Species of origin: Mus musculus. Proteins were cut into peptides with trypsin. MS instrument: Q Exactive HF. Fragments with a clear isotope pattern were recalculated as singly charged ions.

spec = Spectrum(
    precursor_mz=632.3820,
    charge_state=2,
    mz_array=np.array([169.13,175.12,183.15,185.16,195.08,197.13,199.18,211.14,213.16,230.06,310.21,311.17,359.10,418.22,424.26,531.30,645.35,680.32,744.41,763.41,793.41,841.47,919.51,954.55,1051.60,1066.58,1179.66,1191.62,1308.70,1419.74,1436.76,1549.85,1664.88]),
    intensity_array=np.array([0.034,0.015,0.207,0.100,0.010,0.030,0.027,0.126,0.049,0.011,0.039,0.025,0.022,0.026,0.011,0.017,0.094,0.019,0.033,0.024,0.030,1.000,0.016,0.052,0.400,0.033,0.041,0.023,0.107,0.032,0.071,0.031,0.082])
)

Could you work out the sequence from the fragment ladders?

The uncharged mass of the precursor at m/z 632.3820 (2+) is 1262.749 Da.

y series | from C-terminus | start H2O + H+ (19.018):
y1 175.12: +156.10 = R
y3 418.22: +243.10 = a gap consistent with D + Q, or E + N, or G + W
y4 531.30: +113.08 = L/I
y5 645.35: +114.05 = N
y6 744.41: +99.06 = V
y7 841.47: +97.06 = P
y8 954.55: +113.08 = L/I
y9 1051.60: +97.05 = P
From: last y ion; to: whole peptide (MH+); difference: 212.16 = a gap consistent with L/I + V

b series from the N-terminal end, starting value H+ (1.007):
b2 213.16: +212.15 = a gap consistent with L/I + V
b3 310.21: +97.05 = P

The steps fix [gap 212.15]PLPVNL[gap 243.10]R, where a mass stands for residues that they leave open. L = Leu or Ile.

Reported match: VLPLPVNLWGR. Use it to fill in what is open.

VL accounts for the 212.15 gap (calc. 212.152).
WG accounts for the 243.10 gap (calc. 243.101).
Its calculated mass is 1262.750 Da, and the precursor gives 1262.749.

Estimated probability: 99%
Fragment assignments:
175.12: y1
418.22: y3
531.30: y4
645.35: y5
744.41: y6
841.47: y7
954.55: y8
1051.60: y9
213.16: b2
310.21: b3
185.16: a2
169.13: int(PV-28)
183.15: int(LP-28)
197.13: int(PV)
211.14: int(LP)
311.17: int(PVN)
424.26: int(LPVN)